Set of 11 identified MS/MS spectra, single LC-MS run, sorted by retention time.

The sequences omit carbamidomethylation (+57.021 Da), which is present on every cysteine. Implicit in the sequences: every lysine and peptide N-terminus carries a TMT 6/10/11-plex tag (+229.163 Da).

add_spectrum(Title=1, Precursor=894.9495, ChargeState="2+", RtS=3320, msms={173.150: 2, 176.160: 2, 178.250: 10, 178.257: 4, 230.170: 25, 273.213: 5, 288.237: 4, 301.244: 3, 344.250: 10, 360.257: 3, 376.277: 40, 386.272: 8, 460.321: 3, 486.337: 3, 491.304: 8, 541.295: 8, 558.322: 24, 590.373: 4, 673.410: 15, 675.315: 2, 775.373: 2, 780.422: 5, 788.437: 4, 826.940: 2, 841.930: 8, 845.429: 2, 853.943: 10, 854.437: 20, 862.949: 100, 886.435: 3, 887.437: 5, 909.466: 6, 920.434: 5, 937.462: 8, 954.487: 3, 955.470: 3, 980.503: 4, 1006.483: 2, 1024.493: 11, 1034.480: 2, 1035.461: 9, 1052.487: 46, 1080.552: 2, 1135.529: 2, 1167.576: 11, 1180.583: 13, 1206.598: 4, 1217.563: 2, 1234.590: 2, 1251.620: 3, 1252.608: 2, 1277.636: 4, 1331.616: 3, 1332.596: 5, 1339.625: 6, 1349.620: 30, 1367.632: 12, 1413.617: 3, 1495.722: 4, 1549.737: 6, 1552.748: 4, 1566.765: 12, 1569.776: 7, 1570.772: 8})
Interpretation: RGDSYEDM(+15.99)VDK (confidence 0.99)
Modifications: oxidation on M8 | Molecular formula: C69[13C]8H123N17[15N]2O27S | Stretches of unproven order: G2-D3, S4-E6
Assigned peaks: cleaved tag = 230.170 | y1 = 376.277 | b1 = 386.272 | y2 = 491.304 | b3-NH3 = 541.295 | b3 = 558.322 | y3 = 590.373 | y4-CH4SO = 673.410 | y5-CH4SO = 788.437 | precursor-CH4SO++ = 862.949 | precursor-NH3++ = 886.435 | a6 = 909.466 | b6-NH3 = 920.434 | b6 = 937.462 | a7 = 1024.493 | b7-H2O = 1034.480 | b7-NH3 = 1035.461 | b7 = 1052.487 | y7-CH4SO = 1080.552 | b8-CH4SO = 1135.529 | y8-CH4SO = 1167.576 | b9-CH4SO = 1234.590 | y10-CH4SO = 1339.625 | b10-CH4SO = 1349.620 | b10 = 1413.617

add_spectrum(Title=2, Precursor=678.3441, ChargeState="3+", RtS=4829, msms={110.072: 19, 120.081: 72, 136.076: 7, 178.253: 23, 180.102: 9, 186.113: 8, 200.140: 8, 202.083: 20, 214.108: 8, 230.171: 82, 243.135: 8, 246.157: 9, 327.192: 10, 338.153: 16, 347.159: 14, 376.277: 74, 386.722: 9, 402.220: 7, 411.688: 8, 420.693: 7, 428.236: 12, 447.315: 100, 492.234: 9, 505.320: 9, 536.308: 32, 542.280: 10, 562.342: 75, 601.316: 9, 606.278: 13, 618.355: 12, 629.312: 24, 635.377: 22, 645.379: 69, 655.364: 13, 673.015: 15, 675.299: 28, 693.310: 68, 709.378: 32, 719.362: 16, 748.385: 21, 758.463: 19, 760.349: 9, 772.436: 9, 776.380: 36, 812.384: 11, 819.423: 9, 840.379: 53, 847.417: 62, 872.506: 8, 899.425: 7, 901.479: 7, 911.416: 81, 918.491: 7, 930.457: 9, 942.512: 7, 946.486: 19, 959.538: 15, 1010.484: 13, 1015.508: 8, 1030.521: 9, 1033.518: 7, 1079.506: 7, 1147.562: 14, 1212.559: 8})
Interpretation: M(+15.99)DNSFAVSNIM(+15.99)DAK (confidence 0.99)
Modifications: oxidation on M1 and oxidation on M11 | Molecular formula: C80[13C]8H143N19[15N]2O29S2 | Stretches of unproven order: M1-D2, S8-I10
Assigned peaks: immonium F = 120.081 | internal NS = 202.083 | cleaved tag = 230.171 | y1 = 376.277 | b2-CH4SO = 428.236 | y2 = 447.315 | b2 = 492.234 | b3-CH4SO = 542.280 | y3 = 562.342 | b3 = 606.278 | b4-CH4SO = 629.312 | y4-CH4SO = 645.379 | b4-H2O = 675.299 | b4 = 693.310 | y4 = 709.378 | y5-CH4SO = 758.463 | b5-CH4SO = 776.380 | a5 = 812.384 | b5 = 840.379 | b6-CH4SO = 847.417 | y6-CH4SO = 872.506 | b6 = 911.416 | y6-H2O = 918.491 | b7-CH4SO = 946.486 | y7-CH4SO = 959.538 | b7 = 1010.484 | b8-CH4SO = 1033.518 | b8-H2O = 1079.506 | b9-CH4SO = 1147.562

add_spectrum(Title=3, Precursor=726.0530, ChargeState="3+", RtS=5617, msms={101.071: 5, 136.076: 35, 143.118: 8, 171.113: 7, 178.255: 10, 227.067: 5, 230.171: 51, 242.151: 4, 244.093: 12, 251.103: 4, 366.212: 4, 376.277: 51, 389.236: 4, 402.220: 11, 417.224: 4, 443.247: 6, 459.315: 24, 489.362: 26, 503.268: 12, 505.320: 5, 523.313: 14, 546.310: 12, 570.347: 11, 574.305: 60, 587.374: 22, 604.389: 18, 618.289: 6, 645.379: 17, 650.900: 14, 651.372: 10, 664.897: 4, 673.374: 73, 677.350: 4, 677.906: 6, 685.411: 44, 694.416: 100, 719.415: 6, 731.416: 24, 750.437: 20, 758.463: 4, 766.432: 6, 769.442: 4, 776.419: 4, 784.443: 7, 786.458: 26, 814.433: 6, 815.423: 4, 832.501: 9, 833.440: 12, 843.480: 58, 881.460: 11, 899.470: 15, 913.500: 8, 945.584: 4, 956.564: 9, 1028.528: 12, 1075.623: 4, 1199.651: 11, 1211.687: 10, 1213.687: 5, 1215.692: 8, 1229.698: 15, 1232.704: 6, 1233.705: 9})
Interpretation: GDTAVLGLQDYYQM(+15.99)K (confidence 0.99)
Modifications: oxidation on M14 | Molecular formula: C91[13C]8H156N20[15N]2O30S | Stretches of unproven order: G1-D2, Q9-D10
Assigned peaks: immonium Q = 101.071 | immonium Y = 136.076 | cleaved tag = 230.171 | y1 = 376.277 | b2 = 402.220 | y2-CH4SO = 459.315 | b3 = 503.268 | y2 = 523.313 | a4 = 546.310 | b4 = 574.305 | y3-CH4SO = 587.374 | a5 = 645.379 | y3 = 651.372 | b5 = 673.374 | y4-CH4SO = 750.437 | a6 = 758.463 | b6 = 786.458 | y4 = 814.433 | b7 = 843.480 | y5-CH4SO = 913.500 | b8 = 956.564 | y6-CH4SO = 1028.528 | b10 = 1199.651

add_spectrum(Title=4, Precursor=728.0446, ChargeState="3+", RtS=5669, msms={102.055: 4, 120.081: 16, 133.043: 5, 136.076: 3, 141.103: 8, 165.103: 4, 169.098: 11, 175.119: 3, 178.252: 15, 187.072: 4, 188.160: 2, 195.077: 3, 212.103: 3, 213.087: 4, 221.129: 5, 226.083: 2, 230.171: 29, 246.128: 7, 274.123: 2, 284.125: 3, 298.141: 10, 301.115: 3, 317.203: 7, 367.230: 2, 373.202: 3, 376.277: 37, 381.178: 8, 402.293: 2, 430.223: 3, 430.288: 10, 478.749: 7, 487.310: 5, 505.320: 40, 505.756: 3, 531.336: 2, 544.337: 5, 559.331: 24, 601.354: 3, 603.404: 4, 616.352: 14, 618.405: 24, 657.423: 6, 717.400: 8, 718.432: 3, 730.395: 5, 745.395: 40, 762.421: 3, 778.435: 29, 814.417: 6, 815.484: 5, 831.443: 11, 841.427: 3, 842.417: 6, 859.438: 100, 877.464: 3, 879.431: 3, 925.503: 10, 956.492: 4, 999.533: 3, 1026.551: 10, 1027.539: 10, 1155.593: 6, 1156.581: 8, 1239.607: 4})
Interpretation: SLEGENPAETFCLEK (confidence 0.99)
Modifications: only the fixed ones | Molecular formula: C89[13C]8H154N20[15N]2O32S | Stretches of unproven order: none
Assigned peaks: immonium E = 102.055 | immonium F = 120.081 | immonium C(cam) = 133.043 | internal PA-CO = 141.103 | internal PA = 169.098 | internal EG = 187.072 | internal NP = 212.103 | cleaved tag = 230.171 | internal CL-CO = 246.128 | internal CL = 274.123 | internal PAE = 298.141 | internal GEN = 301.115 | b1 = 317.203 | y1 = 376.277 | a2 = 402.293 | b2 = 430.288 | y2-H2O = 487.310 | y2 = 505.320 | a3 = 531.336 | b3 = 559.331 | b4 = 616.352 | y3 = 618.405 | a5 = 717.400 | b5 = 745.395 | y4 = 778.435 | a6 = 831.443 | b6-H2O = 841.427 | b6-NH3 = 842.417 | b6 = 859.438 | y5 = 925.503 | b7 = 956.492 | a8 = 999.533 | y6 = 1026.551 | b8 = 1027.539 | y7 = 1155.593 | b9 = 1156.581 | b10-H2O = 1239.607

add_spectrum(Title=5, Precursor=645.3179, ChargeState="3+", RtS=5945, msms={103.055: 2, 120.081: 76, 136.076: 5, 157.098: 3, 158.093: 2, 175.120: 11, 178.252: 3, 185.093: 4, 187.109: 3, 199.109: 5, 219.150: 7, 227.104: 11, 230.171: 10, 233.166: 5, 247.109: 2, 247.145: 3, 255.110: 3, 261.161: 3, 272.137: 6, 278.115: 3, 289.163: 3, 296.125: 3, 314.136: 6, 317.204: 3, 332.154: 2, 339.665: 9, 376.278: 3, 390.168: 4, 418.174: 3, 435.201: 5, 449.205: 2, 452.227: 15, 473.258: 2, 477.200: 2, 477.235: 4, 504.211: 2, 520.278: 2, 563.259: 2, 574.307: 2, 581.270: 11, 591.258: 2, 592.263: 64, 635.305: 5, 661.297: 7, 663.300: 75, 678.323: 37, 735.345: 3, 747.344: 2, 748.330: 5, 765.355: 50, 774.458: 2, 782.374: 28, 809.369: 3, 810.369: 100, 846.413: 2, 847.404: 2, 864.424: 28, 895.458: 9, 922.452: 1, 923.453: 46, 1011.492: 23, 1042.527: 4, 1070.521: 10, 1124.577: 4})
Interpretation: SCDAFLFVSPEYNR (confidence 0.99)
Modifications: only the fixed ones | Molecular formula: C84[13C]4H129N20[15N]O26S | Stretches of unproven order: none
Assigned peaks: immonium F = 120.081 | immonium Y = 136.076 | internal SP-CO = 157.098 | y1-NH3 = 158.093 | y1 = 175.120 | internal SP = 185.093 | internal VS = 187.109 | internal PE-CO = 199.109 | internal FV-CO = 219.150 | internal PE = 227.104 | cleaved tag = 230.171 | internal FL-CO = 233.166 | internal FV = 247.145 | internal FL = 261.161 | y2-NH3 = 272.137 | internal YN = 278.115 | y2 = 289.163 | internal SPE-H2O = 296.125 | internal SPE = 314.136 | b1 = 317.204 | y5++ = 339.665 | internal PEY = 390.168 | y3-NH3 = 435.201 | y3 = 452.227 | internal SPEY = 477.200 | b2 = 477.235 | internal PEYN = 504.211 | y4-H2O = 563.259 | y4 = 581.270 | b3 = 592.263 | a4 = 635.305 | y5-NH3 = 661.297 | b4 = 663.300 | y5 = 678.323 | y6-H2O = 747.344 | y6-NH3 = 748.330 | y6 = 765.355 | a5 = 782.374 | y13++ = 809.369 | b5 = 810.369 | y7-H2O = 846.413 | y7-NH3 = 847.404 | y7 = 864.424 | a6 = 895.458 | b6 = 923.453 | y8 = 1011.492 | a7 = 1042.527 | b7 = 1070.521 | y9 = 1124.577

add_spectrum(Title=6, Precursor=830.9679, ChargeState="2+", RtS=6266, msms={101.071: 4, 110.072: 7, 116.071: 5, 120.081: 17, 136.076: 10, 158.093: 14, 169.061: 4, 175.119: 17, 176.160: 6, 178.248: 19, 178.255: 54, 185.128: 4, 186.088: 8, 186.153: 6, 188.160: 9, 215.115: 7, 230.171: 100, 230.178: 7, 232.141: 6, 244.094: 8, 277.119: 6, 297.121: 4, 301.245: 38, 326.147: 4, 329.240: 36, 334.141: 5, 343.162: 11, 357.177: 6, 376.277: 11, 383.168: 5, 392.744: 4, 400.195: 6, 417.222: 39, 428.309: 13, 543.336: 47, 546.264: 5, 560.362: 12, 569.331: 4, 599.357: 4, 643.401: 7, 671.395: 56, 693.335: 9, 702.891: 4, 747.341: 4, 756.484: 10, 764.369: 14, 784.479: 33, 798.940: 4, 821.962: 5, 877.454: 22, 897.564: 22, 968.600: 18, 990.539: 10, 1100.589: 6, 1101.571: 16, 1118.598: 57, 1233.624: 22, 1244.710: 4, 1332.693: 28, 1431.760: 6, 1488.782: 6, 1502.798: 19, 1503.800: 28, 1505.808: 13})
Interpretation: VVDQILAFEGQGR (confidence 0.99)
Modifications: only the fixed ones | Molecular formula: C71[13C]4H122N19[15N]O22 | Stretches of unproven order: G10-Q11
Assigned peaks: immonium Q = 101.071 | immonium F = 120.081 | y1-NH3 = 158.093 | y1 = 175.119 | internal LA = 185.128 | internal GQ = 186.088 | y2-NH3 = 215.115 | cleaved tag = 230.171 | y2 = 232.141 | internal DQ = 244.094 | internal FE = 277.119 | a1 = 301.245 | b1 = 329.240 | internal FEG = 334.141 | internal VDQ = 343.162 | internal DQI = 357.177 | y4-NH3 = 400.195 | y4 = 417.222 | b2 = 428.309 | b3 = 543.336 | y5 = 546.264 | a4 = 643.401 | b4 = 671.395 | y6 = 693.335 | y7-NH3 = 747.341 | a5 = 756.484 | y7 = 764.369 | b5 = 784.479 | precursor-H2O++ = 821.962 | y8 = 877.454 | b6 = 897.564 | b7 = 968.600 | y9 = 990.539 | y10-H2O = 1100.589 | y10-NH3 = 1101.571 | y10 = 1118.598 | y11 = 1233.624 | b9 = 1244.710 | y12 = 1332.693

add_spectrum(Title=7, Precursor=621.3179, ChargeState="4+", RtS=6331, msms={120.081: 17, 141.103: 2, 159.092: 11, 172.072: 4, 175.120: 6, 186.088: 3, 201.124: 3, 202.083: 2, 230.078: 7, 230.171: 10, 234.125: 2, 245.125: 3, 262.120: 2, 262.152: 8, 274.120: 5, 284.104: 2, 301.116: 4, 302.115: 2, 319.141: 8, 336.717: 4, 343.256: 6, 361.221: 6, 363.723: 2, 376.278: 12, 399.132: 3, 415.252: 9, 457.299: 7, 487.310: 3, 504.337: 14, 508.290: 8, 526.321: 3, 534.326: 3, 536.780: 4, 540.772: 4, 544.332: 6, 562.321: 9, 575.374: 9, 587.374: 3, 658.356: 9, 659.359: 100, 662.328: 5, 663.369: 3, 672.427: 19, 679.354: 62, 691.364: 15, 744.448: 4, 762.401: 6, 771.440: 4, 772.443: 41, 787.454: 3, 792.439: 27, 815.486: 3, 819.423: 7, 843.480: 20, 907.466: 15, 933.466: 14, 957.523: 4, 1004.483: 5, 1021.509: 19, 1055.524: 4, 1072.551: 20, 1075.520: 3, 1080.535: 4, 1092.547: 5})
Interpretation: GQFEAGNFLSDWNDPAQK (confidence 0.99)
Modifications: only the fixed ones | Molecular formula: C106[13C]8H166N26[15N]2O34 | Stretches of unproven order: G1-Q2, L9-N13
Assigned peaks: immonium F = 120.081 | immonium W = 159.092 | cleaved tag = 230.171 | internal GNF = 319.141 | y4++ = 336.717 | y1 = 376.278 | b2 = 415.252 | y2-NH3 = 487.310 | y2 = 504.337 | a3 = 534.326 | b3 = 562.321 | y3 = 575.374 | a4 = 663.369 | y4 = 672.427 | b4 = 691.364 | b5 = 762.401 | y5 = 787.454 | b6 = 819.423 | b7 = 933.466 | b8 = 1080.535
Likely co-fragmented peptide: LNSDLANDLGNFVSR, charge 3, m/z 622.00; its peaks: y1 = 175.120 | y2 = 262.152 | y3 = 361.221 | b2 = 457.299 | y4 = 508.290 | b3 = 544.332 | b4 = 659.359 | y6 = 679.354 | b5 = 772.443 | y7 = 792.439 | b6 = 843.480 | y8 = 907.466 | b7 = 957.523 | y9 = 1021.509 | b8 = 1072.551 | y10 = 1092.547

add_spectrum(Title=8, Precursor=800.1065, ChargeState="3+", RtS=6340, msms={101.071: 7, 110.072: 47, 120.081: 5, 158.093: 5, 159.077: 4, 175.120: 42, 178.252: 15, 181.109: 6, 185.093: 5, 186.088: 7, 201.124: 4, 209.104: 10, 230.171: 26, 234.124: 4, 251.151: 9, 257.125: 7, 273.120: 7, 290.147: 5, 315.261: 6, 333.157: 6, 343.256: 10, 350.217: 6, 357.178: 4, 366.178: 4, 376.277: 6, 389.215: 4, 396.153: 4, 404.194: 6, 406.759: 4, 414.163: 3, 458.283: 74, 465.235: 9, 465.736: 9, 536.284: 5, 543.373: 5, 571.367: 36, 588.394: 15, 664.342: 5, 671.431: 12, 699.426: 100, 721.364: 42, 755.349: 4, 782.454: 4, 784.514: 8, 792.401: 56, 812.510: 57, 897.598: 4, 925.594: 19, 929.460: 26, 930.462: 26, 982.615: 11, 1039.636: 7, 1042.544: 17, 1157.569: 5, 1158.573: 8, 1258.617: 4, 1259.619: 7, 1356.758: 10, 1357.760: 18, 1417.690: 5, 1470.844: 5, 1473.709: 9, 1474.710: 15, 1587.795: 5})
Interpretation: LDIQLLGGTTDLHAGQFVDR (confidence 0.99)
Modifications: only the fixed ones | Molecular formula: C103[13C]4H173N28[15N]O33 | Stretches of unproven order: none
Assigned peaks: immonium Q = 101.071 | immonium H = 110.072 | immonium F = 120.081 | y1-NH3 = 158.093 | internal GT = 159.077 | y1 = 175.120 | internal HA-CO = 181.109 | internal GQ = 186.088 | internal HA = 209.104 | cleaved tag = 230.171 | internal LH = 251.151 | internal AGQ = 257.125 | y2-NH3 = 273.120 | y2 = 290.147 | a1 = 315.261 | internal GQF = 333.157 | b1 = 343.256 | internal DIQ = 357.178 | internal DLH = 366.178 | y3 = 389.215 | internal AGQF = 404.194 | b2 = 458.283 | y8++ = 465.235 | y8++ M+1 = 465.736 | y4 = 536.284 | a3 = 543.373 | b3 = 571.367 | y5 = 664.342 | a4 = 671.431 | b4 = 699.426 | y6 = 721.364 | a5 = 784.514 | y7 = 792.401 | b5 = 812.510 | a6 = 897.598 | b6 = 925.594 | y8 = 929.460 | y8 M+1 = 930.462 | b7 = 982.615 | b8 = 1039.636 | y9 = 1042.544 | y10 = 1157.569 | y11 = 1258.617 | b11 = 1356.758 | y14 = 1473.709 | y14 M+1 = 1474.710

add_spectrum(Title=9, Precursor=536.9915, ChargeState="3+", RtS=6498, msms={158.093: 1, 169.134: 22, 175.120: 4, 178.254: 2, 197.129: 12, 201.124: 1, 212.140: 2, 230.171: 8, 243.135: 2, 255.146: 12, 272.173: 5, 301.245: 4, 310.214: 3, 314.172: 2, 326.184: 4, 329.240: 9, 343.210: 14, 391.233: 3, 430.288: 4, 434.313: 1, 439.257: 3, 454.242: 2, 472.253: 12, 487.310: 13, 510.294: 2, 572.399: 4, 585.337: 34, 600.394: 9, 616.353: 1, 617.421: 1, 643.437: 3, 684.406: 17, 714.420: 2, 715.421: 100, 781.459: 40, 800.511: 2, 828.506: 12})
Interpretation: VTGLDIPVLEAPR (confidence 0.99)
Modifications: only the fixed ones | Molecular formula: C70[13C]4H126N17[15N]O21 | Stretches of unproven order: none
Assigned peaks: y1-NH3 = 158.093 | internal PV-CO = 169.134 | y1 = 175.120 | internal PV = 197.129 | cleaved tag = 230.171 | internal LE = 243.135 | y2-NH3 = 255.146 | y2 = 272.173 | a1 = 301.245 | internal IPV = 310.214 | internal LEA = 314.172 | y3-NH3 = 326.184 | b1 = 329.240 | y3 = 343.210 | y7++ = 391.233 | b2 = 430.288 | internal LDIP = 439.257 | y4-H2O = 454.242 | y4 = 472.253 | b3 = 487.310 | internal PVLEA = 510.294 | a4 = 572.399 | y5 = 585.337 | b4 = 600.394 | y6 = 684.406 | b5 = 715.421 | y7 = 781.459 | a6 = 800.511 | b6 = 828.506

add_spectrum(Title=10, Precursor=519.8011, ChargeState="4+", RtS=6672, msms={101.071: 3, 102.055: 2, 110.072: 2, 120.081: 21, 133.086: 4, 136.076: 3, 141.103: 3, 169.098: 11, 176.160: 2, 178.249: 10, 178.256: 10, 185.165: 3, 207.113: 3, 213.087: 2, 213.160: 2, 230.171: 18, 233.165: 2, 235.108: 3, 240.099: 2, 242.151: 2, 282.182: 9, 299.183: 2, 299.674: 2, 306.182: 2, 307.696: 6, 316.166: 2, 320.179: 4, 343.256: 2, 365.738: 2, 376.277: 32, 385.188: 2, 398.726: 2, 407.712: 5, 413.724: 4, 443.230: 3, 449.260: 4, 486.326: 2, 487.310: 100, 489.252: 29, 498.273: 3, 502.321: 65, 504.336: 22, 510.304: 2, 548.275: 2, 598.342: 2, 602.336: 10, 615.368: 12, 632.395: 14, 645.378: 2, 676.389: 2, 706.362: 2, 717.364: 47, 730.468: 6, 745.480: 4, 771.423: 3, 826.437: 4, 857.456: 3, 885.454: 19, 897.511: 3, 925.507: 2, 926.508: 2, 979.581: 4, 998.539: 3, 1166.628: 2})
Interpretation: SGDLDPAIVSFIQQK (confidence 0.99)
Modifications: only the fixed ones | Molecular formula: C88[13C]8H156N20[15N]2O28 | Stretches of unproven order: S1-D3, P6-A7, S10-F11
Assigned peaks: immonium Q = 101.071 | immonium F = 120.081 | internal PA-CO = 141.103 | internal PA = 169.098 | internal IV-CO = 185.165 | internal SF-CO = 207.113 | internal DP = 213.087 | internal IV = 213.160 | cleaved tag = 230.171 | internal SF = 235.108 | internal IQ = 242.151 | internal PAI = 282.182 | y1 = 376.277 | y2-H2O = 486.326 | y2-NH3 = 487.310 | b3 = 489.252 | y2 = 504.336 | b4 = 602.336 | y3-NH3 = 615.368 | y3 = 632.395 | b5 = 717.364 | y4 = 745.480 | a7 = 857.456 | b7 = 885.454 | y6 = 979.581 | b8 = 998.539 | b10-H2O = 1166.628

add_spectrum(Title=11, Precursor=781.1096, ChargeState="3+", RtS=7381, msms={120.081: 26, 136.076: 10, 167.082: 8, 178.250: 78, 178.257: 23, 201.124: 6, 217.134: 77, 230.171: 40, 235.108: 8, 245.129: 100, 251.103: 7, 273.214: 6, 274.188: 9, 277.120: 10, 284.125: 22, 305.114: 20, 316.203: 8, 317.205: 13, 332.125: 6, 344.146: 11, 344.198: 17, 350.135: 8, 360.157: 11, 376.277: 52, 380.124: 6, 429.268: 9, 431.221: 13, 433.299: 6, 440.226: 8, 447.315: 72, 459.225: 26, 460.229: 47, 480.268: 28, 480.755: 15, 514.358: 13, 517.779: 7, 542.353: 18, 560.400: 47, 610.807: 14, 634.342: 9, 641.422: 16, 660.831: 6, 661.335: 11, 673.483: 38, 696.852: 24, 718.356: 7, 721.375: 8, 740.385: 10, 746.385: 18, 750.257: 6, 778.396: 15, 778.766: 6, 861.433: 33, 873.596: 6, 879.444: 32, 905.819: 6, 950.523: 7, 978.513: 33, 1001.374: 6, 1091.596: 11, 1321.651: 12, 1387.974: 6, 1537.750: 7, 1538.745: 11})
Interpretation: SYPGSGTVIDDFSIILAK (confidence 0.99)
Modifications: only the fixed ones | Molecular formula: C102[13C]8H175N21[15N]2O32 | Stretches of unproven order: P3-G4, S13-I14
Assigned peaks: immonium F = 120.081 | immonium Y = 136.076 | cleaved tag = 230.171 | b1 = 317.205 | internal DFS-H2O = 332.125 | internal IDD = 344.146 | internal DFS = 350.135 | y1 = 376.277 | y2 = 447.315 | b2 = 480.268 | y3 = 560.400 | b4 = 634.342 | y4 = 673.483 | b5 = 721.375 | b6 = 778.396 | b7-H2O = 861.433 | y6 = 873.596 | b7 = 879.444 | a8 = 950.523 | b8 = 978.513 | b9 = 1091.596 | b11 = 1321.651 | b13-H2O = 1537.750 | b13-H2O M+1 = 1538.745

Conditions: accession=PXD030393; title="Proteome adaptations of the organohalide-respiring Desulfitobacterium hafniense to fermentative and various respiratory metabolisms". In terms of species, the sample is from Desulfitobacterium hafniense DCB-2. The protease here was trypsin. Instrument: Orbitrap Fusion Lumos; fragmentation: HCD.